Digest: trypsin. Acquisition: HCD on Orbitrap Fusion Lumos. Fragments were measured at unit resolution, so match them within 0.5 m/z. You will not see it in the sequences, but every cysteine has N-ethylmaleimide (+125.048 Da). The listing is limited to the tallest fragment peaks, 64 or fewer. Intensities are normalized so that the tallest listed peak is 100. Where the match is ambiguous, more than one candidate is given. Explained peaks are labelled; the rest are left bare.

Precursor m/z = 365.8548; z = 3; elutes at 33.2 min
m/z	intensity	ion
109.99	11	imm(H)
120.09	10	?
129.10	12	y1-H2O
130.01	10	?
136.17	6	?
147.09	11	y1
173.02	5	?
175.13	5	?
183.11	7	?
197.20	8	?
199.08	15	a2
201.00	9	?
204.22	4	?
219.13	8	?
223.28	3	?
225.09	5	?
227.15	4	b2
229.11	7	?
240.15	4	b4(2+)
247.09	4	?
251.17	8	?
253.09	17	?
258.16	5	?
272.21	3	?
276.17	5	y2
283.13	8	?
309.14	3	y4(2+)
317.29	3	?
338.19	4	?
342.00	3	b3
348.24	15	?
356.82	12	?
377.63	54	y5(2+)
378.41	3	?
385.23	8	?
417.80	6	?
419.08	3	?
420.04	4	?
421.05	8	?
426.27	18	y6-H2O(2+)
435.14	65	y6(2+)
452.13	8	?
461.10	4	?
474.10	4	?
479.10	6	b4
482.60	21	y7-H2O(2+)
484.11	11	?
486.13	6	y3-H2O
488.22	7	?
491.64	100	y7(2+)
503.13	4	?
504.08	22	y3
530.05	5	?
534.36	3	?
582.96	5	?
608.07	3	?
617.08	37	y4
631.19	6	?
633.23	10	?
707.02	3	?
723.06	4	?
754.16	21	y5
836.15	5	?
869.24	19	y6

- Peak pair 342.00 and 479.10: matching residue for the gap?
  For a gap of 137.10, the match is histidine (H), with residue mass 137.06.

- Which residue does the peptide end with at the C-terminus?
  Lysine, symbol K.

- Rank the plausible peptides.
  * LLDHLCEK (almost certain, 99%)

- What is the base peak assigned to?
  At m/z 491.64: y7(2+), corresponding to the last 7 residues (LDHLCEK), charge 2+.